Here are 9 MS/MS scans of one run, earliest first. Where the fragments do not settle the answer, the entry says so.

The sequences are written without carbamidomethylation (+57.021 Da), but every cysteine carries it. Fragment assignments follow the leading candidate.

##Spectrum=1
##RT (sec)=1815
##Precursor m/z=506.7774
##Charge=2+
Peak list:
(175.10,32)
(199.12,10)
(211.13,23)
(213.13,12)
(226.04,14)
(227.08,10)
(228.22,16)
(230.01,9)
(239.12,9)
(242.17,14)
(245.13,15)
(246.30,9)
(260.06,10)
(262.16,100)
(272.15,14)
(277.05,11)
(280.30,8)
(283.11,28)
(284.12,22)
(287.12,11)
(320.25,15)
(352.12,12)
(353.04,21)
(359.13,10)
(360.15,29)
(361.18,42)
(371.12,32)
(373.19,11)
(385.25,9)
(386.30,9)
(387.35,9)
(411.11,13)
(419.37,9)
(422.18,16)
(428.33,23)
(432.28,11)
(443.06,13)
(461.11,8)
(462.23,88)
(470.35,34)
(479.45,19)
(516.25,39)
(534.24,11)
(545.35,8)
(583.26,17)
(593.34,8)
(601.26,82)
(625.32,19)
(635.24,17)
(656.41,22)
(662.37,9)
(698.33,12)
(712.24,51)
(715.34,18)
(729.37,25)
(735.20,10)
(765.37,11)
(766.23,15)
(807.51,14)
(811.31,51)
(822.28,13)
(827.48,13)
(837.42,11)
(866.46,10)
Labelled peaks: y3 at 385.25 | y5 at 601.26 | y6 at 729.37 | b7 at 765.37 | b8 at 866.46
Top candidate: GLLQTDHTK
ID confidence: 0.85
Runners-up: none found
Share of listed intensity explained: 11%; Cleavages seen: 5 of 8

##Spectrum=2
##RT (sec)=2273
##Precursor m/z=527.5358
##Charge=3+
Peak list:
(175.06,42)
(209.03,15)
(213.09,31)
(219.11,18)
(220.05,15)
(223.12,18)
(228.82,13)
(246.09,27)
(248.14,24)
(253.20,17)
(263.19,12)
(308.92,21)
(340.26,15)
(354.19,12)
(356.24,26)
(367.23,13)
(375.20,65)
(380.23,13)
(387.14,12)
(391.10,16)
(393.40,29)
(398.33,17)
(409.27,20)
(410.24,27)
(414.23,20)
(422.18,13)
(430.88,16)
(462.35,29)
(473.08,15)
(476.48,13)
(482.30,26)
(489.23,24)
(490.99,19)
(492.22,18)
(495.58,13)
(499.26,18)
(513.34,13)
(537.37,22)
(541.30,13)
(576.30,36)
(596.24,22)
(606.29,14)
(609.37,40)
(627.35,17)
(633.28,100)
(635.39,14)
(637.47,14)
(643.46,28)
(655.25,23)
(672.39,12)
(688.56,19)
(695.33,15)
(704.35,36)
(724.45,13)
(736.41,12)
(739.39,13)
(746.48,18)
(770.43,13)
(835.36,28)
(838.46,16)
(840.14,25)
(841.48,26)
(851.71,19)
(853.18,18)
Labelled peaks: -
Top candidate: unknown

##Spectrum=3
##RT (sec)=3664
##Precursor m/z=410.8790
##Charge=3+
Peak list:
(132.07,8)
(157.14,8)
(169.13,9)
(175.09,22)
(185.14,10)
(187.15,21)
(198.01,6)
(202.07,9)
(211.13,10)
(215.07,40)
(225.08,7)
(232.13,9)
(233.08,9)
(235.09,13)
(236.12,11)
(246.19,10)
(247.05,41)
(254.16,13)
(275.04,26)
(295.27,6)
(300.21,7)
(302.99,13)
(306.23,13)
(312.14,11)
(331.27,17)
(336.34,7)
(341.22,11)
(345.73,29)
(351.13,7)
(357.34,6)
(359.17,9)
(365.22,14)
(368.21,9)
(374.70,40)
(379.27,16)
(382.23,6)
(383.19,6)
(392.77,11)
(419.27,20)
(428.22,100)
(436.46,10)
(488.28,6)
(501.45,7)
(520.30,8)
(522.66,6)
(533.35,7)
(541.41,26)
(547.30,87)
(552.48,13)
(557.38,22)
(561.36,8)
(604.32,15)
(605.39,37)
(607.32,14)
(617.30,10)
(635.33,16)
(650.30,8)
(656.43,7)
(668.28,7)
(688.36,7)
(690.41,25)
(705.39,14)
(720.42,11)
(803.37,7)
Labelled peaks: -
Top candidate: no peptide assigned

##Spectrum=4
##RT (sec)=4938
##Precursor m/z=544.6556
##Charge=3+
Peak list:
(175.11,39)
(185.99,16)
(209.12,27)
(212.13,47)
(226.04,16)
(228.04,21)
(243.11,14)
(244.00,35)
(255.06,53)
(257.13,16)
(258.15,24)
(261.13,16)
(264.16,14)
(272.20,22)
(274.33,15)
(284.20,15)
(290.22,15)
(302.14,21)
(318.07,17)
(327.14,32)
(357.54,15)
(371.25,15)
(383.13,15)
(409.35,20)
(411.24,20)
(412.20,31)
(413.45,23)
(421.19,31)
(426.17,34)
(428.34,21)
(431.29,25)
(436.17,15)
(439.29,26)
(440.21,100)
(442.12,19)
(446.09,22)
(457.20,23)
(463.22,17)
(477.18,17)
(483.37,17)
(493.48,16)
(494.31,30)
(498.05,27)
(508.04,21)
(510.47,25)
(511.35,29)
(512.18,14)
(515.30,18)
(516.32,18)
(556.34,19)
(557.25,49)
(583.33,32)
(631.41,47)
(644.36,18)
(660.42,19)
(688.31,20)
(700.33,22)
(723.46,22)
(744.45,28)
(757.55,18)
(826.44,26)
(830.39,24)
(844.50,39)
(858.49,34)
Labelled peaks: -
Top candidate: unidentified

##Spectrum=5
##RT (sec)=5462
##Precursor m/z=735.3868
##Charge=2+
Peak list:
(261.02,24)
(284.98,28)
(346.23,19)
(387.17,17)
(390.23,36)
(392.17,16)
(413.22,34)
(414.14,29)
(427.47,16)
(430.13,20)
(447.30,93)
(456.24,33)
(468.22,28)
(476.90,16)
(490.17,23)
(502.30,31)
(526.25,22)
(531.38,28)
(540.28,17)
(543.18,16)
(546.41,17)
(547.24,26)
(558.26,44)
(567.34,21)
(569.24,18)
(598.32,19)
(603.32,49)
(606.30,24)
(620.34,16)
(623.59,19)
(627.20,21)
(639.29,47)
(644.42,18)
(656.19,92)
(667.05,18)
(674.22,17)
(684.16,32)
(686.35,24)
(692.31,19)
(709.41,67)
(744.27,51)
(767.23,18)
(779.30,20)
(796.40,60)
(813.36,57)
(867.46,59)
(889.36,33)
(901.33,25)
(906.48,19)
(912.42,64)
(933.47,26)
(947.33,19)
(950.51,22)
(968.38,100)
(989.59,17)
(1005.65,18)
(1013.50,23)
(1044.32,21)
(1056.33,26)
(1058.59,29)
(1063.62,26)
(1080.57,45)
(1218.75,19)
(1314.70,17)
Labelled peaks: y3 at 390.23 | y4 at 447.30 | b5 at 502.30 | y5 at 546.41 | b6 at 603.32 | y6-NH3 at 692.31 | y6 at 709.41 | y7 at 796.40 | y8 at 867.46 | b9-H2O at 906.48 | y9-H2O at 950.51 | y9 at 968.38 | b11 at 1080.57
Top candidate: STVTLTASYVGSQR
ID confidence: 0.99
Runners-up: none found
Share of listed intensity explained: 31%; Cleavages seen: 7 of 13; Organism: Leishmania donovani

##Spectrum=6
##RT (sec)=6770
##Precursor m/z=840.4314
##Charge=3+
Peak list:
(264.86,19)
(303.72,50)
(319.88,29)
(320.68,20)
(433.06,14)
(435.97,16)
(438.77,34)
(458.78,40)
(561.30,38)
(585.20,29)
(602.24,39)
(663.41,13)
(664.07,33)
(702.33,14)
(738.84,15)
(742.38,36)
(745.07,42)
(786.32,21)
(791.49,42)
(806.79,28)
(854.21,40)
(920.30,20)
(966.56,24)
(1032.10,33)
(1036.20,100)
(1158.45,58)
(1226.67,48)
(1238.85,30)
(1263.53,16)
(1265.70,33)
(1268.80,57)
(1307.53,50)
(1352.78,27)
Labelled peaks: -
Top candidate: no peptide assigned

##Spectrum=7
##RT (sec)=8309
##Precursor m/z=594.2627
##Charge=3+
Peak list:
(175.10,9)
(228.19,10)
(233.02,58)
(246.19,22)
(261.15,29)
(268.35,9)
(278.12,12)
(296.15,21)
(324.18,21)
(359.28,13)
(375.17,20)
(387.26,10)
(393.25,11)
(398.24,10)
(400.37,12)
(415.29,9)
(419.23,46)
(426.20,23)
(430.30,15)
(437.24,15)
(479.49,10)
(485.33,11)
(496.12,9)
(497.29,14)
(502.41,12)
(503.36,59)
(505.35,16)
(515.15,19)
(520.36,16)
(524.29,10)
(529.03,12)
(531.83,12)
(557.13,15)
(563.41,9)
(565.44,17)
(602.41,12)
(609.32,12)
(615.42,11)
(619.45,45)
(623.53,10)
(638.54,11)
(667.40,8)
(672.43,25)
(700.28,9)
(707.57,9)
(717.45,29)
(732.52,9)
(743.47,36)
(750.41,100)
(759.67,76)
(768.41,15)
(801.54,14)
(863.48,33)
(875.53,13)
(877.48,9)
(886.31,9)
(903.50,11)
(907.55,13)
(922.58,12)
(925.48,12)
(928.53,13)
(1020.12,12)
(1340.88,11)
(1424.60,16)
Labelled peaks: -
Top candidate: unknown

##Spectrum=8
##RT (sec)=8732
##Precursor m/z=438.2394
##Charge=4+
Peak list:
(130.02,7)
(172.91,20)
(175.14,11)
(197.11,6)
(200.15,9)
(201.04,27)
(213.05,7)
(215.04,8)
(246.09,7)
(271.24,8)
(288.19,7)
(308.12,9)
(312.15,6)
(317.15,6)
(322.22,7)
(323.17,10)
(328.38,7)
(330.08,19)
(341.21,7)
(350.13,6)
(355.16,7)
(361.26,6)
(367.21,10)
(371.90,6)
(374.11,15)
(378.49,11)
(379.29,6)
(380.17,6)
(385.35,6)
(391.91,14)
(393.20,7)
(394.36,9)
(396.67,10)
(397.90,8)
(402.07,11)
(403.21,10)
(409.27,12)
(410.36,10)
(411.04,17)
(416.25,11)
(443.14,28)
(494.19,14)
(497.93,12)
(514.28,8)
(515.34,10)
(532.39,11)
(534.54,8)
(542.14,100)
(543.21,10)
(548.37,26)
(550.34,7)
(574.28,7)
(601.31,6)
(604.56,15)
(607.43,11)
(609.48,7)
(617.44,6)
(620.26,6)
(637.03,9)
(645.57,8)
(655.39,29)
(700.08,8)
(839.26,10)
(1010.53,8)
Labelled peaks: y1-NH3 at 130.02 | b2 at 201.04 | b3-H2O at 312.15 | b3 at 330.08 | y3-H2O or y6++ at 367.21 | b4 at 443.14 | y8++ at 497.93 | a5 at 514.28 | b5 at 542.14 | b5 iso1 at 543.21 | y9++ at 548.37 | y5-H2O at 601.31 | b6 at 655.39
Top candidate: AEEIVITDFIPHTHK
ID confidence: 0.95
Runners-up: none found
Share of listed intensity explained: 38%; Cleavages seen: 6 of 14

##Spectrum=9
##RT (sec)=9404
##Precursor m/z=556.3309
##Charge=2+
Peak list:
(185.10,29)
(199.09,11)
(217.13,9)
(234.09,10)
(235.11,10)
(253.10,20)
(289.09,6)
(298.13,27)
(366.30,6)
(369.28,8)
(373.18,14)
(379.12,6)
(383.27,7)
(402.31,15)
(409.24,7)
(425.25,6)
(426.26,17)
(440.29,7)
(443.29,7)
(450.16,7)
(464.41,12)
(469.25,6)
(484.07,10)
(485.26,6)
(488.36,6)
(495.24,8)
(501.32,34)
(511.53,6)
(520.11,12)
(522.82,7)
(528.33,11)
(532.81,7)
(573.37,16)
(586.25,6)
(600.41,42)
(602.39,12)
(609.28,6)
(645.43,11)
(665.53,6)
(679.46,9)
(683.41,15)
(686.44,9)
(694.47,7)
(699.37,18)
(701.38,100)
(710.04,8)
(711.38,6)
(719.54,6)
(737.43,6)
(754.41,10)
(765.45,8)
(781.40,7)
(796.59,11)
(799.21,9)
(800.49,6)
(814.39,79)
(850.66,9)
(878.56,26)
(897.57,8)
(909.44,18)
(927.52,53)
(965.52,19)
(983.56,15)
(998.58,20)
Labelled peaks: a2 at 199.09 | b3 at 298.13 | b4 at 369.28 | b5-NH3 at 409.24 | b5 at 426.26 | y4-H2O at 440.29 | y9++ at 443.29 | y5 at 573.37 | y6 at 686.44 | y8 at 814.39 | y10 at 998.58
Top candidate: LLAAGLDVPSR
ID confidence: 0.75
Runners-up: LALAGLDVPSR (0.10)
Two adjacent residues could be the other way round.

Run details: The sample is from Leishmania donovani. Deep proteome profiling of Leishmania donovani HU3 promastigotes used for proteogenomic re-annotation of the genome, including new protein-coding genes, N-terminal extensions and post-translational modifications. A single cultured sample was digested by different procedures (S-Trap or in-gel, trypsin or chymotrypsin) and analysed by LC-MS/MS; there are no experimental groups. The sample: strain: HU3; material: promastigote cells; time: mid-logarithmic growth phase; medium: RPMI with 10% fetal bovine serum and hemin. The protease here was trypsin. Recorded on LTQ Orbitrap Velos. MS2 resolution: low (0.5 m/z tolerance).